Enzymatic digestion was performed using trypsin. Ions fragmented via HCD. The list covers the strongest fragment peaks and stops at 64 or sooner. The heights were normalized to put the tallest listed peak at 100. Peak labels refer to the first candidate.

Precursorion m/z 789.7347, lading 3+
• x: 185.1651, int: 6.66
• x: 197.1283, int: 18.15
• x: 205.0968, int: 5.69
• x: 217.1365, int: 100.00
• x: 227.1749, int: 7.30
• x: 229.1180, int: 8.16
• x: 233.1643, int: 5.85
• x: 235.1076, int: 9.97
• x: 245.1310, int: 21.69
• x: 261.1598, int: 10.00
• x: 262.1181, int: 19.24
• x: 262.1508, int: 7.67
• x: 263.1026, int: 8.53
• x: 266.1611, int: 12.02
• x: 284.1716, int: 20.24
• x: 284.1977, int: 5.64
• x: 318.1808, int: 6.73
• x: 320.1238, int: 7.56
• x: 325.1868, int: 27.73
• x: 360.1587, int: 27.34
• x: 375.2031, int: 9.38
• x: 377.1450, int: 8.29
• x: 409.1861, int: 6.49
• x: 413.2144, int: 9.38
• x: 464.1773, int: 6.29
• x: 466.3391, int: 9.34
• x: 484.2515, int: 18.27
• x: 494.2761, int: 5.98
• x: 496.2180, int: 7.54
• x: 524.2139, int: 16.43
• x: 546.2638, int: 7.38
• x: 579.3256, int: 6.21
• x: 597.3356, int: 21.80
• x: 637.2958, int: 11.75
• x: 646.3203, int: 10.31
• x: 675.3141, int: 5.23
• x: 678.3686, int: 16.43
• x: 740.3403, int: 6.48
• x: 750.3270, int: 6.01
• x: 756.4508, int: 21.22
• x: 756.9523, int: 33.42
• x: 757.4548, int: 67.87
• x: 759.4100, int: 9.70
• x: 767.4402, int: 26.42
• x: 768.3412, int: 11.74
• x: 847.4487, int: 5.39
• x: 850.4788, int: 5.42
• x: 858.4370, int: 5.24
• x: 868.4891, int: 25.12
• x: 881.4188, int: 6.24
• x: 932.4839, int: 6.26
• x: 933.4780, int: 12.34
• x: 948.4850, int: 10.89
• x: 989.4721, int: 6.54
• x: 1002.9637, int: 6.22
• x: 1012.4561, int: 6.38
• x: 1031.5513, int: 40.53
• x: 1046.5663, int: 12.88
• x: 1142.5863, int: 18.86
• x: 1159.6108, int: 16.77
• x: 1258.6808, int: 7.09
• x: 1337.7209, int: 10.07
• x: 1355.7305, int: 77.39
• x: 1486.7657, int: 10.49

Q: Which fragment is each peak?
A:
| m/z | ion |
|---|---|
| 284.1716 | y2 +HK |
| 413.2144 | y3 +E |
| 484.2515 | y4 +A |
| 597.3356 | y5 +I |
| 767.4402 | y7 +GI |
| 868.4891 | y8 +T |
| 1031.5513 | y9 +Y |
| 1159.6108 | y10 +Q |
| 1258.6808 | y11 +V |
| 1355.7305 | y12 +P |
| 678.3686 | y12++ |
| 1486.7657 | y13 +M |
| 245.1310 | b2 +MI |
| 360.1587 | b3 +D |
| 768.3412 | b7 |
| 881.4188 | b8 +L |
| 1012.4561 | b9 +M |
| 266.1611 | y2-H2O |
| 579.3256 | y5-H2O |
| 850.4788 | y8-H2O |
| 1142.5863 | y10-NH3 |
| 1337.7209 | y12-H2O |
| 750.3270 | b7-H2O |
| 217.1365 | a2 |
| 740.3403 | a7 |
| 197.1283 | internal PV |
| 205.0968 | internal FG |
| 227.1749 | internal II |
| 229.1180 | internal ID |
| 233.1643 | internal FL-CO |
| 235.1076 | internal DF-CO |
| 261.1598 | internal FL |
| 262.1181 | internal FGG |
| 263.1026 | internal DF |
| 284.1977 | internal GII |
| 318.1808 | internal GFL |
| 320.1238 | internal DFG |
| 325.1868 | internal PVQ |
| 375.2031 | internal GGFL |
| 377.1450 | internal DFGG |
| 409.1861 | internal FGGF |
| 646.3203 | internal PVQYTG |

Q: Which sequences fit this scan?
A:
1) MIDFGGFLMPVQYTGIIAEHK, probability 99%